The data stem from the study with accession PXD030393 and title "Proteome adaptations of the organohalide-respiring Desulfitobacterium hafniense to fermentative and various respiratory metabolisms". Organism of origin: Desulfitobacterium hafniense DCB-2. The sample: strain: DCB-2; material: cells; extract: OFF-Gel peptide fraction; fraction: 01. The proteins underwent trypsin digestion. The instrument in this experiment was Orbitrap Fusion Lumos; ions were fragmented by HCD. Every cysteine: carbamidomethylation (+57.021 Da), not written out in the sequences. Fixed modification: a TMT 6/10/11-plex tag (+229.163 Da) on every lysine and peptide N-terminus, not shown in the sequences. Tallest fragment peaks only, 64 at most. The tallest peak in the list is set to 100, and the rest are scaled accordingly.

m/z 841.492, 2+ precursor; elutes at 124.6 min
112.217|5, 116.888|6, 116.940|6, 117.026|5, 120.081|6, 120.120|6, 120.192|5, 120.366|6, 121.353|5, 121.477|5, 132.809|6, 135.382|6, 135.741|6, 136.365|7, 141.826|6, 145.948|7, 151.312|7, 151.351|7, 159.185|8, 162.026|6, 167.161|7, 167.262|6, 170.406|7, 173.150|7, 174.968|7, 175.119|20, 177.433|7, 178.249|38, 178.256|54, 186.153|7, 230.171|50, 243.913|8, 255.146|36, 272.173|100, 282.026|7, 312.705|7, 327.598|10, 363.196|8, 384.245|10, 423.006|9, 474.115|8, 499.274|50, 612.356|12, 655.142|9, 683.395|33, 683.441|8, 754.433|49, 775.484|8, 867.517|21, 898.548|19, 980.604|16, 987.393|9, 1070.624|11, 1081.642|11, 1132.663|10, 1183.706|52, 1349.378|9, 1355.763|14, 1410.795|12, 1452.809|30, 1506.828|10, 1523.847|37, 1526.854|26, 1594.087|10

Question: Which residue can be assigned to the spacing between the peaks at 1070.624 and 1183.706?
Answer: The residue mass of leucine or isoleucine (L/I) is 113.084, which matches the gap of 113.082.

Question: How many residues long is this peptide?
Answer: Residues: 14.

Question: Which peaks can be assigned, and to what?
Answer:
y(2) 272.173
y(11) 1183.706
b(3) 499.274
intact tag 230.171
b(6) 754.433
y(2)-NH3 255.146
b(5) 683.395
b(7) 867.517
y(1) 175.119
b(8) 980.604
y(13) 1355.763
b(4) 612.356
b(12) 1410.795
y(10) 1070.624
b(9) 1081.642
b(2) 384.245

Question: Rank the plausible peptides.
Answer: PGDLAAILTSLEPR
Match probability: 99%

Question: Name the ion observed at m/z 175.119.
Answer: The m/z 175.119 peak is y(1), meaning the last residue (R), charge 1+.